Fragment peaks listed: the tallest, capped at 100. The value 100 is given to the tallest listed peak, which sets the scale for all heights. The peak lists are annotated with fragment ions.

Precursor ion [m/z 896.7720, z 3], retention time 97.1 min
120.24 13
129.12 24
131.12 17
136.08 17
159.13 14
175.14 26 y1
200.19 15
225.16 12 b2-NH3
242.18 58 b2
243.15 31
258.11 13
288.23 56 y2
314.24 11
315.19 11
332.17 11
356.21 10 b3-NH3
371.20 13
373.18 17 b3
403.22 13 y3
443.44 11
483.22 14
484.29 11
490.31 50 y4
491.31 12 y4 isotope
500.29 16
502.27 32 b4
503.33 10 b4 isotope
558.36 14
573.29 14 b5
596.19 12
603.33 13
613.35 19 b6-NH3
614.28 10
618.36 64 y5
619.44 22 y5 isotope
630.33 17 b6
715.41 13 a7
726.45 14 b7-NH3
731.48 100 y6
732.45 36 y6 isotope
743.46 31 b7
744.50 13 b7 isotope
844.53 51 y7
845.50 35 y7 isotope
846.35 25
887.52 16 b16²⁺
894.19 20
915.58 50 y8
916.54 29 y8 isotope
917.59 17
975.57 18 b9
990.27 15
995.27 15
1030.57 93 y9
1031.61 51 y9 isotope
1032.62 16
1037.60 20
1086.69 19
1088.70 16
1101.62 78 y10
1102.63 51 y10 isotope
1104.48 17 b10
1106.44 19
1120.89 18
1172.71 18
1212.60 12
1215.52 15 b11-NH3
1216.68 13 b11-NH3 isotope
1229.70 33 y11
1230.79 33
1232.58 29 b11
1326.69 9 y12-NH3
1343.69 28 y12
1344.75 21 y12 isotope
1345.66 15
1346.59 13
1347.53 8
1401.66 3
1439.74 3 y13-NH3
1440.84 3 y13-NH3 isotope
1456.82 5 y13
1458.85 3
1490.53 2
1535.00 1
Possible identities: {"LQMEAGLCEEQLNQADALLQSDIR": "99%"}
Mods: none
Monoisotopic mass: 2687.2895 Da
Precursor mass error: +1.7 ppm
Intensity explained: 68%
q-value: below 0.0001
Measured neutral mass: 2687.294 Da

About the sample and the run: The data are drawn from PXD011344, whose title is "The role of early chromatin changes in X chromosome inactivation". The analysed material came from Mus musculus. Conditions of this sample: strain: TX1072 female embryonic stem cell line or derived clone; material: embryonic stem cell nuclear extract; extract: anti-FLAG immunoprecipitation, on-bead digest. Protease for the digest: trypsin. Measured on Orbitrap Fusion (HCD). MS2 resolution: low (0.5 m/z tolerance).